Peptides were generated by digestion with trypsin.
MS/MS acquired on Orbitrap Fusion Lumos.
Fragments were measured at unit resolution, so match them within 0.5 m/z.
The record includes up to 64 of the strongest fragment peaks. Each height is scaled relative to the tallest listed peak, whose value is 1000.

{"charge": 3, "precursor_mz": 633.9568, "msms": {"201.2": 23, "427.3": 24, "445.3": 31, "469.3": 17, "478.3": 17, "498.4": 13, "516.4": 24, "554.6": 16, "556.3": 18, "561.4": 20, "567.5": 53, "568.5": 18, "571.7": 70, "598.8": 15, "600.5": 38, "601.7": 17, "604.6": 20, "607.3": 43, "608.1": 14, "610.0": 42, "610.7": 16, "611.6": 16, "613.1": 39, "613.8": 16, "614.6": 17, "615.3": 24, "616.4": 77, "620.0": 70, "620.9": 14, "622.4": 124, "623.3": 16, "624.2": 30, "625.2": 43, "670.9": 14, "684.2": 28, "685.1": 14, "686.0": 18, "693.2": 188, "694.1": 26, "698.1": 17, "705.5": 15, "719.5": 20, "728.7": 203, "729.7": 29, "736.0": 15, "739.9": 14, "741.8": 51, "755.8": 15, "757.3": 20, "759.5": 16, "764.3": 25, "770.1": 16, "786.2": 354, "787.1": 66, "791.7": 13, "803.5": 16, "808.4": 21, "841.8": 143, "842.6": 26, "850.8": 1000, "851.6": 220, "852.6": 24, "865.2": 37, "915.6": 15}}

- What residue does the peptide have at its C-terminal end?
  K (lysine).

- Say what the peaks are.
  201.2 -> b2; 445.3 -> b4; 693.2 -> y13++; 728.7 -> y14++; 786.2 -> y15++; 841.8 -> y16-H2O++ or y16-NH3++; 850.8 -> y16++

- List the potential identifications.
  AEEDAENGEAEASKPQPK - confident, 99%

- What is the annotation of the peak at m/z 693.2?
  Ion y13++ is the peak at m/z 693.2: the last 13 residues (ENGEAEASKPQPK), charge 2+.

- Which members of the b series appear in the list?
  b2 and b4.

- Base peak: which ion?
  That's y16++ at m/z 850.8, in other words the last 16 residues (EDAENGEAEASKPQPK), charge 2+.

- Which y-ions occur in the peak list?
  y13, y14, y15 and y16.